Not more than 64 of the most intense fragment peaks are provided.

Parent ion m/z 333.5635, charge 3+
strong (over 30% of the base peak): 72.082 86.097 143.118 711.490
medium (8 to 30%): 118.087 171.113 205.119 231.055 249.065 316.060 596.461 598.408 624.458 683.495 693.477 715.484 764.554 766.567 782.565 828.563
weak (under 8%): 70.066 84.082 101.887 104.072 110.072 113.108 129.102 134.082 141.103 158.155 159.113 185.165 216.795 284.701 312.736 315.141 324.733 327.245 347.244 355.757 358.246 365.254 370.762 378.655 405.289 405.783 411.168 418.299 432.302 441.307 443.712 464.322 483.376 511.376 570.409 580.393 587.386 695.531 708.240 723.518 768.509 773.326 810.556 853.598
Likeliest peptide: AVIKRLISV - 99%
Mods: none; Monoisotopic mass: 997.6648 Da; Error: +3.9 ppm; Share of listed intensity explained: 52%; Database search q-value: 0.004; Source protein: HBS1-like protein (HBS1L, Q9Y450); Position in protein: 611-619; Species: Homo sapiens; Neutral mass: 997.669 Da
What each peak is: Imm-V (72.082) | Imm-K-NH3 (84.082) | Imm-L/I (86.097) | y1 (118.087) | a2 (143.118) | b2 (171.113) | y2 (205.119) | b5^2+ (284.701) | y6^2+ (358.246) | y7-H2O^2+ (405.783) | b8-H2O^2+ (432.302) | b8^2+ (441.307) | y8^2+ (464.322) | int IKRL (511.376) | y5 (587.386) | y6 (715.484) | y7-H2O (810.556) | y7 (828.563)

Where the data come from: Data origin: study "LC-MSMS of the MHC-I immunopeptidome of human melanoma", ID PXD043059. The origin of the sample is Homo sapiens. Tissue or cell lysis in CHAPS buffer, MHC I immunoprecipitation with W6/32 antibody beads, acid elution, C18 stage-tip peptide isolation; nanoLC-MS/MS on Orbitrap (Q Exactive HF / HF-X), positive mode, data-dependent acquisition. Conditions of this sample: extract: MHC class I immunoprecipitated peptides. Protease treatment was omitted before the peptides were measured.